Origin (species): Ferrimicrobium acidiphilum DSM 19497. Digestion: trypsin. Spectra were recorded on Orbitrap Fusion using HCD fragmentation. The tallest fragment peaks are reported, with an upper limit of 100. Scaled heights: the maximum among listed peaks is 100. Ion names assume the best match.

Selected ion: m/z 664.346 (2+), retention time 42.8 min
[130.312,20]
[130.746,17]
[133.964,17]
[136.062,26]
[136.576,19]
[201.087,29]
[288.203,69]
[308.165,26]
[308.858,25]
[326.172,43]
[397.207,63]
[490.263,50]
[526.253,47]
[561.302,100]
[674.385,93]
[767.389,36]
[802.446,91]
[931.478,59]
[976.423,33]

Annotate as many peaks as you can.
[(201.087, "int(AE)"), (288.203, "y2"), (308.165, "b3-H2O"), (326.172, "b3"), (397.207, "b4"), (490.263, "y4"), (526.253, "b5"), (561.302, "y5"), (674.385, "y6"), (767.389, "b7"), (802.446, "y7"), (931.478, "y8")]

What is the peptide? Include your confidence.
(pyro)-QTLAEQLASDIR - almost certain

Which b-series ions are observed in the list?
b3, b4, b5 and b7.